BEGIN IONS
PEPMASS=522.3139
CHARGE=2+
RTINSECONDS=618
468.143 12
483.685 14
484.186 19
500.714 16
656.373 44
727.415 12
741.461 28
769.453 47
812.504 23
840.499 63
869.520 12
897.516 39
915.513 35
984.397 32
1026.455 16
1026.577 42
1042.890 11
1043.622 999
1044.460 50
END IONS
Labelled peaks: 656.37 [b5], 741.46 [a6], 769.45 [b6], 812.50 [a7], 840.50 [b7], 869.52 [a8], 897.52 [b8], 915.51 [y8], 1043.62 [parent]
Best match: KRIEEIAGK
Estimated probability: 0.99
Modifications: none; Elemental formula: C45H82N14O14; Calculated mass: 1042.6135 Da; Mass error: -0.2 ppm; Cleavages seen: 5 of 8

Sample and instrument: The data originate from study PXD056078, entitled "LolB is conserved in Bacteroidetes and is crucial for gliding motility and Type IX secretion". The sample under study is from Flavobacterium johnsoniae. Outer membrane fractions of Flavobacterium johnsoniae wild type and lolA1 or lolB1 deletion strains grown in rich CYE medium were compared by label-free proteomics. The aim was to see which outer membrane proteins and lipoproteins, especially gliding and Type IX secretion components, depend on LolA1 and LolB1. The proteins had been digested by trypsin. What were the spectra measured on? timsTOF Pro.